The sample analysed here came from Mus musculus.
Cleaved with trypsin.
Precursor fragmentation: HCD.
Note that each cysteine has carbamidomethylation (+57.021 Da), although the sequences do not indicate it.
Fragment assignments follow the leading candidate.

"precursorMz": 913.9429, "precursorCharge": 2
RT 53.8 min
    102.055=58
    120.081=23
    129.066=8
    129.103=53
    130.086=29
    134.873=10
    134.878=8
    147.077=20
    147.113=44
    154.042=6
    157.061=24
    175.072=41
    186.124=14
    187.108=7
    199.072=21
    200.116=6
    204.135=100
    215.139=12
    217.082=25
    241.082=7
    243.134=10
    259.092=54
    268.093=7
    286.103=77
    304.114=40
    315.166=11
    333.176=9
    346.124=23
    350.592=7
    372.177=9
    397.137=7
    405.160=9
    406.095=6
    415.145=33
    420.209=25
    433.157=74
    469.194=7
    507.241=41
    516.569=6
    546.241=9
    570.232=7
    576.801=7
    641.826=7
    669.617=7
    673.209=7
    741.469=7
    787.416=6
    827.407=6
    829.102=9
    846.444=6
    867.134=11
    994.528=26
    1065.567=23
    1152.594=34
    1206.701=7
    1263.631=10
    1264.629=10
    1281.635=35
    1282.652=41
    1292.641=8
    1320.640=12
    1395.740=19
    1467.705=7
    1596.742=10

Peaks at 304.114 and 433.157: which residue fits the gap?
The spacing comes out at 129.043. That corresponds to glutamate (E), residue mass 129.043.

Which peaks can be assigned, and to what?
ion	m/z
y1 +K	147.113
y2 +G	204.135
y3 +E	333.176
y4 +S	420.209
y5 +S	507.241
y9	994.528
y10 +A	1065.567
y11 +S	1152.594
y11++	576.801
y12 +E	1281.635
b2 +SS	175.072
b3 +E	304.114
b4 +E	433.157
b5 +I	546.241
b12	1320.640
y1-H2O	129.103
y1-NH3	130.086
y2-H2O	186.124
y2-NH3	187.108
y3-H2O	315.166
y12-H2O	1263.631
y12-NH3	1264.629
b2-H2O	157.061
b3-H2O	286.103
b4-H2O	415.145
a2	147.077
a4	405.160
a12	1292.641
internal-SE-H2O	199.072
internal-EI-CO	215.139
internal-SE	217.082
internal-EE-H2O	241.082
internal-EI	243.134
internal-EE	259.092
internal-SEE	346.124
internal-EEI	372.177
immonium E	102.055
immonium F	120.081

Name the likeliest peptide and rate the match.
SSEEIESAFRALSSEGK (0.99)

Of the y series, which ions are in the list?
y1, y2, y3, y4, y5, y9, y10, y11 and y12.

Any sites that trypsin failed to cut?
Yes, 1; the enzyme did not cut after R10.